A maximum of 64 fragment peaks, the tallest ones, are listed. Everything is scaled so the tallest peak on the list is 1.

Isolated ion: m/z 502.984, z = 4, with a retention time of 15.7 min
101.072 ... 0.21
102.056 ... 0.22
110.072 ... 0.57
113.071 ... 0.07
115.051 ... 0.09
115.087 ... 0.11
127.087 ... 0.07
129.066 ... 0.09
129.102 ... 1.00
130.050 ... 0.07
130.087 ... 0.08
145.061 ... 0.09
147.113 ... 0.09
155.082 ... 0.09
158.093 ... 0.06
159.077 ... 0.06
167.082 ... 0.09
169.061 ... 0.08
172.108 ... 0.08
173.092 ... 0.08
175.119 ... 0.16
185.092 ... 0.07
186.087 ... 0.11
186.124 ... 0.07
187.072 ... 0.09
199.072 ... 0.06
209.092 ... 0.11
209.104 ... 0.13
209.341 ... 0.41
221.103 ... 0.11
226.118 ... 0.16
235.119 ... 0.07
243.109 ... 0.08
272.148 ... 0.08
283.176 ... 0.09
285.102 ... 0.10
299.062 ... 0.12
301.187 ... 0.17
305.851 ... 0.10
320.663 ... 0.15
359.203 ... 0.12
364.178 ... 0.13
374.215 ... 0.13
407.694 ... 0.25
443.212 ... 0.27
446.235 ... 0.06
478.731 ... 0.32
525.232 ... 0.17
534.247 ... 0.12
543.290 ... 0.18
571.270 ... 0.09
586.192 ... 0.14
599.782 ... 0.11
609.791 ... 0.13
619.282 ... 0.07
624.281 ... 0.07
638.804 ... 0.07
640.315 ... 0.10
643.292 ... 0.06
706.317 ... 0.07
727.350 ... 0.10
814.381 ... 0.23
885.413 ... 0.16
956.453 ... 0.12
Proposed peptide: TPHAETSSGGQAASSHEQAR (very strong, 99%)
PTMs: none
Chemical formula: C79H125N29O33
Calculated mass: 2007.8995 Da
Explained intensity: 42%
Backbone bonds with an ion: 10 of 19
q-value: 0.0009
Protein: Filaggrin (FLG, P20930)
Species: Homo sapiens
Neutral mass: 2007.907 Da
Order not shown by the fragments: T1-S7, G10-Q11, H16-E17, Q18-A19
Peak assignments: 110.072 H immonium | 478.731 y(9)++ | 443.212 y(8)++ | 407.694 y(7)++ | 814.381 y(7) | 102.056 E immonium | 101.072 Q immonium | 885.413 y(8) | 175.119 y(1) | 320.663 y(5)++ | 364.178 y(6)++ | 374.215 y(3) | 534.247 y(10)-NH3++ | 956.453 y(9) | 599.782 y(12)++ | 640.315 y(5) | 727.350 y(6) | 571.270 y(11)++ | 243.109 GGQ internal | 619.282 b(6)-H2O | 706.317 b(7)-H2O | 643.292 y(13)++ | 158.093 y(1)-NH3

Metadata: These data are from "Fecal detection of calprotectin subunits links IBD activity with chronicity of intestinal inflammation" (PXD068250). The sample is from Homo sapiens. Stool supernatant co-immunoprecipitation with S100A8 or S100A9 antibodies on magnetic beads, formic acid elution, trypsin digestion with DTT/iodoacetamide; some samples spiked with heavy peptides; LC-MS/MS on Orbitrap Eclipse. Protein digestion was performed with trypsin. Which instrument and fragmentation? Orbitrap Eclipse and HCD.